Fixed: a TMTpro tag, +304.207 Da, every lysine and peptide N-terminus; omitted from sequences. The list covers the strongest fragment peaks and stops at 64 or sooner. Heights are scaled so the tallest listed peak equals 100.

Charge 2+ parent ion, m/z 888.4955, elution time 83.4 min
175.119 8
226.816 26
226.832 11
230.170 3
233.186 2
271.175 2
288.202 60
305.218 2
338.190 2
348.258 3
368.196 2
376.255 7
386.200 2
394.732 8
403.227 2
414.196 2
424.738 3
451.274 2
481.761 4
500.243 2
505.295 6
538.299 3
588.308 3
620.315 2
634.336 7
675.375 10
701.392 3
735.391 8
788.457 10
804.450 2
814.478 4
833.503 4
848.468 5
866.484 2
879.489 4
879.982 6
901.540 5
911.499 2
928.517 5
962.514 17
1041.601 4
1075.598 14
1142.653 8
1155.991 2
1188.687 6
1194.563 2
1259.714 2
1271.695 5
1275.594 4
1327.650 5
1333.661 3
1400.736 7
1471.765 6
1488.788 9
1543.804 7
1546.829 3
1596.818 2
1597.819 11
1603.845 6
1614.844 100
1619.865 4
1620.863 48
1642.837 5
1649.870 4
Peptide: AEETLNLIANDIR
Match probability: 0.75
Alternative assignments: AEETLNLIANDLR, 0.20
Peak identities for the first candidate:
ion	m/z
y(1) +R	175.119
y(2) +I	288.202
y(3) +D	403.227
y(5) +AN	588.308
y(6) +I	701.392
y(7) +L	814.478
y(8) +N	928.517
y(9) +L	1041.601
y(10) +T	1142.653
y(11) +E	1271.695
y(12) +E	1400.736
b(1) +A	376.255
b(2) +E	505.295
b(3) +E	634.336
b(4) +T	735.391
b(5) +L	848.468
b(6) +N	962.514
b(7) +L	1075.598
b(8) +I	1188.687
b(9) +A	1259.714
b(11) +ND	1488.788
y(2)-NH3	271.175
y(3)-NH3	386.200
y(4)-NH3	500.243
y(8)-NH3	911.499
b(11)-NH3	1471.765
a(1)	348.258
p-H2O^2	879.489
p-NH3^2	879.982
internal-IAND	414.196

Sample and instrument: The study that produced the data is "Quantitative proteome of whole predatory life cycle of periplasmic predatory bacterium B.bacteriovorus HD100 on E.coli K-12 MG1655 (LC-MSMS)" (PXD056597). The sample was sourced from Bdellovibrio bacteriovorus HD100. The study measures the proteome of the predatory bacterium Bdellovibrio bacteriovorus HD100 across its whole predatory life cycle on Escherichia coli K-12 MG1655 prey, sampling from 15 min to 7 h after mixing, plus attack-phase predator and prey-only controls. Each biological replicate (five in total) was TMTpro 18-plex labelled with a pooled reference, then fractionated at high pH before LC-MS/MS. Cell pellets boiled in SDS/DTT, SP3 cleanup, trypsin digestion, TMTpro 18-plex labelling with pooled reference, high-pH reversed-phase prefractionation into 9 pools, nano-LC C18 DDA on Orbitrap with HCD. The peptides come from proteins digested with trypsin. Instrument for these spectra: Orbitrap Fusion Lumos.